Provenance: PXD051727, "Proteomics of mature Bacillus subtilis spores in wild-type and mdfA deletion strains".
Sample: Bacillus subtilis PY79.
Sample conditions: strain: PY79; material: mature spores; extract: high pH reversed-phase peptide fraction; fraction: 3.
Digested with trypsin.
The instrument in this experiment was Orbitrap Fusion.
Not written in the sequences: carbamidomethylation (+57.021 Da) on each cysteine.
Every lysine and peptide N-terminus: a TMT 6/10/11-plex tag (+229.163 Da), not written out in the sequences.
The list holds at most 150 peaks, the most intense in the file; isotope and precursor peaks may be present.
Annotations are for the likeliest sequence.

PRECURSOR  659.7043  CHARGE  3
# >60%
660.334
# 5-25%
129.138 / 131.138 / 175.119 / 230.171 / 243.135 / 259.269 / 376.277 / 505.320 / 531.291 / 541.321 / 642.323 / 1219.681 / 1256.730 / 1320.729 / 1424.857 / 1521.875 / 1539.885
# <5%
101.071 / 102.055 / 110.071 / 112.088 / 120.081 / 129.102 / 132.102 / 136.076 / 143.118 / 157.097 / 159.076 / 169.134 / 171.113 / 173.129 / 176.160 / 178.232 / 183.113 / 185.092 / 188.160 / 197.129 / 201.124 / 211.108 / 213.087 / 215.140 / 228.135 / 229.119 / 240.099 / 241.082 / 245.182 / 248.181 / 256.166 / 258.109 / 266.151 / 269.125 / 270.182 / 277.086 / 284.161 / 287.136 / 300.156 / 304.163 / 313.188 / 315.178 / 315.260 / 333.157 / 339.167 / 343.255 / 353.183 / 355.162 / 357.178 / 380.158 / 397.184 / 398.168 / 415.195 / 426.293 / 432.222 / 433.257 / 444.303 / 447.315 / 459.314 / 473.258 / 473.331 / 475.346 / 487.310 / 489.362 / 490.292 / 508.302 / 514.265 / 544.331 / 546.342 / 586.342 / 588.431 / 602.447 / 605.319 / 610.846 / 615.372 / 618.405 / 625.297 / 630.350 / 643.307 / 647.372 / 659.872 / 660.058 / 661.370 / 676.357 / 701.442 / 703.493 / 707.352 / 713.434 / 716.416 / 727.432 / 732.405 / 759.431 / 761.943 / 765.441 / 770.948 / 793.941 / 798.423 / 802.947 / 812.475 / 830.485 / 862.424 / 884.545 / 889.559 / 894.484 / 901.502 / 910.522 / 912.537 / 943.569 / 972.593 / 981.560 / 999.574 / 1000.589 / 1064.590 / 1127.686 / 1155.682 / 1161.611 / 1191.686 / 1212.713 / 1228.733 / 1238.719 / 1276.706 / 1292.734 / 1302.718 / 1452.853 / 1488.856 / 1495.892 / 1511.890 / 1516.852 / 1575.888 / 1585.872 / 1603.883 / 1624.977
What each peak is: 132.102: y(1) +L | 343.255: b(1) +L | 490.292: b(2) +M(+15.99) | 605.319: b(3) +N(+0.98) | 676.357: b(4) +A | 862.424: b(6) +GE | 1219.681: b(7) +K | 1320.729: b(8) +T | 1516.852: b(10) +PV | 1603.883: b(11) +S | 243.135: y(2)-18 | 426.293: b(2)-64 | 541.321: b(3)-64 | 798.423: b(6)-64 | 1155.682: b(7)-64 | 1256.730: b(8)-64 | 1302.718: b(8)-18 | 1452.853: b(10)-64 | 1539.885: b(11)-64 | 1585.872: b(11)-18 | 315.260: a(1) | 1191.686: a(7) | 1292.734: a(8) | 1488.856: a(10) | 1575.888: a(11) | 102.055: immonium E | 230.171: tag ion | 129.138: reporter ion | 131.138: reporter ion
Suggested sequence: LM(+15.99)N(+0.98)AGEKTPVSLEL [0.99]
Theoretical neutral mass: 1976.0906 Da
Explained intensity: 25%
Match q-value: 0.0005
Protein: General stress protein 26 (ydaG, P80238)
Protein's organism: Bacillus subtilis
Precursor neutral mass: 1976.091 Da
Order not shown by the fragments: G5-E6, P9-V10, L12-E13